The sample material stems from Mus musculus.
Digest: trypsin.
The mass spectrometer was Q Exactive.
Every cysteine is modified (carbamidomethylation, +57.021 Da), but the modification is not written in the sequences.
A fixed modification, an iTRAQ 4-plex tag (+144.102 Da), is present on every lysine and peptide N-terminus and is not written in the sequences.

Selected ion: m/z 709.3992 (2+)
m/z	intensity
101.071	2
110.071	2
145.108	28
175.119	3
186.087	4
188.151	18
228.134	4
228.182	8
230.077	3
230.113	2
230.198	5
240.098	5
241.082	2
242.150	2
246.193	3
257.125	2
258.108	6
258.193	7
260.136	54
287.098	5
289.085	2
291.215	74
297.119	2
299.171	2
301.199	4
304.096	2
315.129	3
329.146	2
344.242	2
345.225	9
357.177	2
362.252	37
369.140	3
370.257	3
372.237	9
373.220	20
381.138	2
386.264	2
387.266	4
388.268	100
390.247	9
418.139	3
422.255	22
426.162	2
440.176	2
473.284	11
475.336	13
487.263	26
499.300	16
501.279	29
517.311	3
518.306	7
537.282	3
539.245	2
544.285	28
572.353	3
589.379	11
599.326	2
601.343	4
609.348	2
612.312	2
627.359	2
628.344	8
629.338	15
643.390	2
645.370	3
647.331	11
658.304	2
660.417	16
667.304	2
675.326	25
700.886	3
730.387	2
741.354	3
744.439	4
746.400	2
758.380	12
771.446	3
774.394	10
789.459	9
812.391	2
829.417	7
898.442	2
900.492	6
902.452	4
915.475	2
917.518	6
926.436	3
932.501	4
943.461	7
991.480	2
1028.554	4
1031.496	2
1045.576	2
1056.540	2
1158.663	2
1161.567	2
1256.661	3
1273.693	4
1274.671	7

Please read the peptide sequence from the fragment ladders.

From precursor m/z 709.3992 and charge 2+, the neutral mass comes to 1416.784 Da.

Reading the y ions from the C-terminus, with water plus a proton (19.018) as the start:
y1 291.215: +272.197 = K(+144.10)
y2 362.252: +71.037 = A
y3 475.336: +113.084 = L/I
y4 589.379: +114.043 = N
y5 660.417: +71.038 = A
y6 789.459: +129.042 = E
y7 917.518: +128.059 = Q
y8 1045.576: +128.058 = Q
y9 1158.663: +113.087 = L/I
From the final y ion to the full peptide (MH+): 259.13 = D with the terminal +144.10

For the b series, read from the N-terminus and start from a proton (1.007):
b1 260.136: +259.129 = D with the terminal +144.10
b2 373.220: +113.084 = L/I
b3 501.279: +128.059 = Q
b4 629.338: +128.059 = Q
b5 758.380: +129.042 = E
b6 829.417: +71.037 = A
b7 943.461: +114.044 = N
b8 1056.540: +113.079 = L/I
Whole peptide (MH+, less water) minus the last b ion: 343.24 = a gap that may be A + K(+144.10) (this step gives no order)

Sequence matched: DLQQEANLAK (theoretical mass 1416.782 Da). These steps cannot tell L from I.

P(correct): 0.99
Labelled peaks:
- y(1) +K, 291.22
- y(2) +A, 362.25
- y(3) +L, 475.34
- y(4) +N, 589.38
- y(5) +A, 660.42
- y(6) +E, 789.46
- y(7) +Q, 917.52
- y(8) +Q, 1045.58
- y(9) +L, 1158.66
- b(1) +D, 260.14
- b(2) +L, 373.22
- b(3) +Q, 501.28
- b(4) +Q, 629.34
- b(5) +E, 758.38
- b(6) +A, 829.42
- b(7) +N, 943.46
- b(8) +L, 1056.54
- y(2)-H2O, 344.24
- y(4)-NH3, 572.35
- y(5)-NH3, 643.39
- y(6)-H2O, 771.45
- y(7)-NH3, 900.49
- y(8)-NH3, 1028.55
- b(4)-NH3, 612.31
- b(5)-NH3, 741.35
- b(6)-NH3, 812.39
- b(7)-NH3, 926.44
- a(2), 345.23
- a(3), 473.28
- a(4), 601.34
- a(5), 730.39
- p-NH3(2+), 700.89
- internal AN, 186.09
- internal NL, 228.13
- internal QE-CO, 230.11
- internal QE-H2O, 240.10
- internal LQ, 242.15
- internal QQ, 257.13
- internal QE, 258.11
- internal EAN-H2O, 297.12
- internal ANL, 299.17
- internal EAN, 315.13
- internal QEA, 329.15
- imm Q, 101.07
- intact tag, 145.11